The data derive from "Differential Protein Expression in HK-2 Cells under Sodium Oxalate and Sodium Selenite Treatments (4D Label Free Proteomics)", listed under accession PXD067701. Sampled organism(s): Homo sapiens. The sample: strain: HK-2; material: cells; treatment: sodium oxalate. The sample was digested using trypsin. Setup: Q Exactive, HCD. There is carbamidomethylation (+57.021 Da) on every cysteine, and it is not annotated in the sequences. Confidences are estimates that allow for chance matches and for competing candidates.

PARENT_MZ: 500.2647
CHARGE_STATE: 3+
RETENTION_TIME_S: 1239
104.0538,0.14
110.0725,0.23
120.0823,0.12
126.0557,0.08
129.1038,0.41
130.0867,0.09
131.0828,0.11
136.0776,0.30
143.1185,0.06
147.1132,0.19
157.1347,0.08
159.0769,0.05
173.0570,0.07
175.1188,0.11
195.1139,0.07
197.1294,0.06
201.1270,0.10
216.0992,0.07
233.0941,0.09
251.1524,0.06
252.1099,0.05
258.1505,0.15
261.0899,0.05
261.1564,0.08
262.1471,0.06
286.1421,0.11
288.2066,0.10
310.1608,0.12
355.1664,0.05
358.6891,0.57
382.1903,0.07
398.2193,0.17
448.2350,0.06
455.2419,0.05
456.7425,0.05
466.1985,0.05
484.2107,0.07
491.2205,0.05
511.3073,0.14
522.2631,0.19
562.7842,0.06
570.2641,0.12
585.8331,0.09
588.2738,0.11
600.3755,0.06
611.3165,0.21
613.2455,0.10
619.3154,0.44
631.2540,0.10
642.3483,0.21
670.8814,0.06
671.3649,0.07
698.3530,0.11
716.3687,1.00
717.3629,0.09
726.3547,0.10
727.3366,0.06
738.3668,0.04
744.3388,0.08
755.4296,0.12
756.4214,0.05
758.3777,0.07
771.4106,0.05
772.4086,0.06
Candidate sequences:
- EDKEEILMLHNK | very high
Modifications: none; Elemental formula: C64H107N17O22S; Calculated monoisotopic mass: 1497.7497 Da; Precursor mass error: +15.0 ppm; Explained intensity: 28%; Protein: Cysteine-rich secretory protein LCCL domain-containing 2 (CRISPLD2, Q9H0B8); Location: 54-65; Species: Homo sapiens
Peaks accounted for:
ion	m/z
imm M	104.0538
imm H	110.0725
y1-18	129.1038
y1-17	130.0867
y2(2+)	131.0828
y1	147.1132
y2	261.1564
b3-18	355.1664
y3	398.2193
b4-18	484.2107
y4	511.3073
b5-18	613.2455
b5	631.2540
y5	642.3483
b6	744.3388
y6	755.4296